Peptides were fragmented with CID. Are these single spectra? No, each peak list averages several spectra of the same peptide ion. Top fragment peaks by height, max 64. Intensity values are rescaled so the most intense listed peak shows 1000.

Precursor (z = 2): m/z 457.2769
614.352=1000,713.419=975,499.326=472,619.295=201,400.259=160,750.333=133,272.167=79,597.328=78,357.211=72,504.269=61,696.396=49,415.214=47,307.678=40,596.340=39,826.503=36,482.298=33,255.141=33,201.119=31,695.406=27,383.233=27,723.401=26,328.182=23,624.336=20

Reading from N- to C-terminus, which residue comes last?
R = arginine.

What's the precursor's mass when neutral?
912.539 Da, obtained as 2 × (m/z − 1.00728).

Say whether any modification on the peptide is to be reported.
No, there is none to report.

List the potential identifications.
SLVDVKPR [very high]

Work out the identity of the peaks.
201.12 [b2], 255.14 [y2-NH3], 272.17 [y2], 307.68 [y5(2+)], 328.18 [LVD internal], 357.21 [y6(2+)], 383.23 [y3-NH3], 400.26 [y3], 415.21 [b4], 482.30 [y4-NH3], 499.33 [y4], 596.34 [y5-H2O], 597.33 [y5-NH3], 614.35 [y5], 695.41 [y6-H2O], 696.40 [y6-NH3], 713.42 [y6], 826.50 [y7]